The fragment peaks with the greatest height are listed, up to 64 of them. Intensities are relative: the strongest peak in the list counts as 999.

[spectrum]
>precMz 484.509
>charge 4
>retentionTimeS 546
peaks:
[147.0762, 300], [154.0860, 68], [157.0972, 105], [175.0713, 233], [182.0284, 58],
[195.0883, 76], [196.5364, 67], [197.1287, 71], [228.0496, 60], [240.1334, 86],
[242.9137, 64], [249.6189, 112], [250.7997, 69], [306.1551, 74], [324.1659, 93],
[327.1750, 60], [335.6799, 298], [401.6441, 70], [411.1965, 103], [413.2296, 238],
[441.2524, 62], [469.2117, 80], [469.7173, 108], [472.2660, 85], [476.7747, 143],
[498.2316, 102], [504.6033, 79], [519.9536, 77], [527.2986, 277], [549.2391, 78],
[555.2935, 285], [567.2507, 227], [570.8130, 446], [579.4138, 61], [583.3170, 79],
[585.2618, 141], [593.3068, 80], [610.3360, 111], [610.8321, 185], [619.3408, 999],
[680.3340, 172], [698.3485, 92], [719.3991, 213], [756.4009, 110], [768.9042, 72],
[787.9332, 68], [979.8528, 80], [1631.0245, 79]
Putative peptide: SSSVHSIPSTANRPNRPK (0.99)
PTMs: none
Formula: C80H135N29O27
Calculated mass: 1934.0082 Da
Intensity explained: 64%
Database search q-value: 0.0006
Organism: Mus musculus
Order taken from the database: S3-V4, N12-K18
Explained peaks: 147.0762 is a2, 175.0713 is b2, 249.6189 is b5 2+, 306.1551 is internal SVH-H2O, 324.1659 is internal SVH, 411.1965 is internal SSVH, 413.2296 is y11 3+, 441.2524 is y7 2+, 476.7747 is y8 2+, 498.2316 is b5, 527.2986 is y9 2+, 567.2507 is b6-H2O, 570.8130 is y10 2+, 585.2618 is b6, 610.3360 is y11-H2O 2+, 610.8321 is y11-NH3 2+, 619.3408 is y11 2+, 680.3340 is b7-H2O, 698.3485 is b7, 719.3991 is y13 2+, 787.9332 is y14 2+

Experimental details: The sample under study is from Mus musculus. Proteolytic enzyme: trypsin. MS2 spectra: HCD, acquired on LTQ.